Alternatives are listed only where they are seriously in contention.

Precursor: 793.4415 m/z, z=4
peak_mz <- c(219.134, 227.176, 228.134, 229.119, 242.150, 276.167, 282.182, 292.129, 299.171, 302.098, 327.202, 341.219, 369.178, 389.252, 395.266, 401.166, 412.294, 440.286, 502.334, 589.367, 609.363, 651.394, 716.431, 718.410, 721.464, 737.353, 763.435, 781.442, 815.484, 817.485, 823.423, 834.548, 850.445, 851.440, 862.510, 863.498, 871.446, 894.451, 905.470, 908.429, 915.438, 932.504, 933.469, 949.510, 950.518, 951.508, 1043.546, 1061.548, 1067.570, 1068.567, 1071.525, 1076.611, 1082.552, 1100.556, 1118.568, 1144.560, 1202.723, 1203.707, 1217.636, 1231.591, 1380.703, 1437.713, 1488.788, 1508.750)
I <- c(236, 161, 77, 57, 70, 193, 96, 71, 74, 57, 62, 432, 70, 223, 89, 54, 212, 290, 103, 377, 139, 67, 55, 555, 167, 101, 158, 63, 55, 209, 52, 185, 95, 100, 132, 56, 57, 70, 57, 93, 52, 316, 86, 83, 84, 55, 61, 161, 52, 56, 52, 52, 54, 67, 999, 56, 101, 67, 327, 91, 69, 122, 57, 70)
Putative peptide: LLNVPLAIVDATVLTEAGYVGEDVESILTR
Chance of being right: 90%
Modified residues: none; Elemental formula: C142H236N34O47; Calculated mass: 3169.7122 Da; Explained intensity: 71%; Bond coverage: 18 of 29; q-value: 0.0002; Residues the ladder does not order: P5-A7, V9-E16, T29-R30
Fragment assignments:
227.176 → b2
228.134 → int(LN)
229.119 → int(VE)
276.167 → y2
282.182 → int(PLA)
292.129 → int(AGY)
302.098 → int(GED)
327.202 → int(LNV)
341.219 → b3
389.252 → y3
395.266 → int(PLAI)
401.166 → int(VGED)
412.294 → a4
440.286 → b4
502.334 → y4
589.367 → y5
609.363 → int(PLAIVD)
718.410 → y6
721.464 → b7
817.485 → y7
834.548 → b8
932.504 → y8
1043.546 → y9-H2O
1061.548 → y9
1100.556 → y10-H2O
1118.568 → y10
1202.723 → b12-H2O
1203.707 → b12-NH3
1217.636 → y11
1380.703 → y12
1437.713 → y13
1508.750 → y14

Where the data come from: This one is from Maribacter sp. MAR_2009_72. Conditions of this sample: strain: MAR_2009_72 (DSM 29384); material: cells; medium: HaHa_100V with 0.3 g/L casamino acids; treatment: galactose; dose: 2 g/L; time: harvest at OD600 0.25. Protein digestion was performed with trypsin. Instrument: Q Exactive HF (fragmentation by HCD).